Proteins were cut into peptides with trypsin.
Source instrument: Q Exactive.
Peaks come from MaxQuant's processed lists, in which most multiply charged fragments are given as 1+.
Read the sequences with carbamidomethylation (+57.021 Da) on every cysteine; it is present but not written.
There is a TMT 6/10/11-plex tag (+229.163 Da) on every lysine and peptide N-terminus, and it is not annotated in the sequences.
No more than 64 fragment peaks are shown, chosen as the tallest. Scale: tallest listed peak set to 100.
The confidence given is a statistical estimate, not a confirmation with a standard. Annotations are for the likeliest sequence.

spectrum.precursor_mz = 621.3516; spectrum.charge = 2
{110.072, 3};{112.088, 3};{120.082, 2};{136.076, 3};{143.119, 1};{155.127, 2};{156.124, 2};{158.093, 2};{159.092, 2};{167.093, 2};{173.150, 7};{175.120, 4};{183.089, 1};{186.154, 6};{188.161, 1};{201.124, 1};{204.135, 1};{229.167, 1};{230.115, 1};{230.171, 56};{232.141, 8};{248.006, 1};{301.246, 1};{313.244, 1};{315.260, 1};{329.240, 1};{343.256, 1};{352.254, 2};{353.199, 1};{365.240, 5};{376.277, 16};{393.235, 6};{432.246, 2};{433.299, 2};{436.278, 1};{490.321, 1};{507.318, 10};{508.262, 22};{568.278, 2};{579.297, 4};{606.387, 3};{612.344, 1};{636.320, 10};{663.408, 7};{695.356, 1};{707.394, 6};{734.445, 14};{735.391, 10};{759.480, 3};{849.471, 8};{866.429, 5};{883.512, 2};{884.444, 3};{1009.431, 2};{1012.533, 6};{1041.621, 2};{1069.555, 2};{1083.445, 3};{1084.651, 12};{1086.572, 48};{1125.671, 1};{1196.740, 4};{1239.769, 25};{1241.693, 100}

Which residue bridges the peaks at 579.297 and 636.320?
gap=57.023; residue=glycine (G); residue mass=57.021

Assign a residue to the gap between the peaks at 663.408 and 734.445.
Difference 71.037, in line with alanine (A) (residue mass 71.037).

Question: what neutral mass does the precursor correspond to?
Mass (neutral) 1240.689 Da, computed as (m/z − 1.00728) × 2.

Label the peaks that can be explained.
y1 (376.277), y2 (507.318), y3 (606.387), y4 (663.408), y5 (734.445), y6 (849.471), b1 (393.235), b2 (508.262), b3 (579.297), b4 (636.320), b5 (735.391), b6 (866.429), a1 (365.240), a5 (707.394), p-H2O++ (612.344), p (1241.693), Imm-Y (136.076), intact tag (230.171)

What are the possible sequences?
1) YDAGVMK | 99%